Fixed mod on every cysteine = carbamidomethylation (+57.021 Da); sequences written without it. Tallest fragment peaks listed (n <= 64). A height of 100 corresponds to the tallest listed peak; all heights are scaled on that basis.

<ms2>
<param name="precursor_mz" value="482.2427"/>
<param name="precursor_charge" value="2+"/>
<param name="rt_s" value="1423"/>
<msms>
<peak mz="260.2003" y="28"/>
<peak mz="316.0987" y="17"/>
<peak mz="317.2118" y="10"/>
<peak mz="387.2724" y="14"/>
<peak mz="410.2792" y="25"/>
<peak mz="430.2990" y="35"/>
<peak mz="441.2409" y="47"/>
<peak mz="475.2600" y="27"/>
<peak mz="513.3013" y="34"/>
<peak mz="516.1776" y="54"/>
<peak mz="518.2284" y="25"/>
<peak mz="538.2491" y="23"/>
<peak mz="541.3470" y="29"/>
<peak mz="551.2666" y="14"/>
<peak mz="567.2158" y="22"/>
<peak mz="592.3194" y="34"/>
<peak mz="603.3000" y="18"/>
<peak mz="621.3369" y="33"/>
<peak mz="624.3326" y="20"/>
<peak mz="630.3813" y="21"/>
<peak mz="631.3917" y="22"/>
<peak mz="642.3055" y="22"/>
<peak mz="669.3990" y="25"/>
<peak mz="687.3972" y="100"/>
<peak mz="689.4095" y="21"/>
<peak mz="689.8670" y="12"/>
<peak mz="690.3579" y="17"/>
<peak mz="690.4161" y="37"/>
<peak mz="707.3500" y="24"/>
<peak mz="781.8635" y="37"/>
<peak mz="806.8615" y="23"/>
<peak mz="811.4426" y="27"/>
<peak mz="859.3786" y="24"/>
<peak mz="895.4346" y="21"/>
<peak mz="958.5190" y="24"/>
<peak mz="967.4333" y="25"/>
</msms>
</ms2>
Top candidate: EM[Oxidation]GEALGLK [0.98]
Chemical formula: C40H70N10O15S
Precursor mass error: -3.6 ppm
Share of listed intensity explained: 28%
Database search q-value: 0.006
Source protein: 3-ketoacyl-CoA thiolase (CCNA_00075, A0A0H3C565)
Species: Caulobacter vibrioides
Precursor neutral mass: 962.471 Da
Residues the ladder does not order: E1-M2, E4-A5, L6-G7, L8-K9
Labelled peaks: y2 260.2003; b3-H2O 316.0987; y4 430.2990; b5-H2O 516.1776; y6 630.3813; y7-H2O 669.3990; y7 687.3972

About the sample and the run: The sample comes from Caulobacter vibrioides NA1000. Conditions of this sample: strain: NA1000; material: whole cells. Protease used: trypsin. Instrument: timsTOF Pro.